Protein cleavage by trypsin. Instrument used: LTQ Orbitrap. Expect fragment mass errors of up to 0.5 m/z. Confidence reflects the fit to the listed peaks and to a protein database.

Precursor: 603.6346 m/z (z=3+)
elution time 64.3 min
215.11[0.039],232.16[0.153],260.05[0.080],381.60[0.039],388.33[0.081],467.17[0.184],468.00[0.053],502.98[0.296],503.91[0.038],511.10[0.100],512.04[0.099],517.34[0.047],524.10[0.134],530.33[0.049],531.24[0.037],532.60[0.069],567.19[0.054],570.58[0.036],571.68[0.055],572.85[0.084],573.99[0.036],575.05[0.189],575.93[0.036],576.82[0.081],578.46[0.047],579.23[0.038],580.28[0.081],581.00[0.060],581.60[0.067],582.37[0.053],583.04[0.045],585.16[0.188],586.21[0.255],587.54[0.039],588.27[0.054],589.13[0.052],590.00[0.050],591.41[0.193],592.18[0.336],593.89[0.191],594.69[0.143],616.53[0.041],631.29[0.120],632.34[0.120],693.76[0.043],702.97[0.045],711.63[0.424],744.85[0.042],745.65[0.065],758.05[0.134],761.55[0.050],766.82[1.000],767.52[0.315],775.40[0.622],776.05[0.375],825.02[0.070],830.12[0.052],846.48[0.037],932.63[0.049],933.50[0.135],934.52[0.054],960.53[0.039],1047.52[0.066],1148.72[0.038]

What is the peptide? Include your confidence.
C[Carbamidomethyl]VQC[Carbamidomethyl]ITSNTLEDLKK
Assignment confidence: near certain, 99%

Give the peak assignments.
232.16  a2
260.05  b2
388.33  y3
524.10  y9++ or b9-H2O++
575.05  y10++
580.28  b10-H2O++
631.29  y11++
711.63  y12++ or b12++
745.65  y6
767.52  b13++
775.40  y13++
825.02  y14++
846.48  y7
960.53  y8
1148.72  y10

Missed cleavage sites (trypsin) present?
It contains 1, located after K14.

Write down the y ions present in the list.
y3, y6, y7, y8, y10, y11, y13 and y14.

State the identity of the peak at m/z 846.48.
Peak m/z 846.48 -> y7: the last 7 residues (TLEDLKK), charge 1+.

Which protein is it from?
tRNA ligase (TRL1, P09880), residues 235 to 249.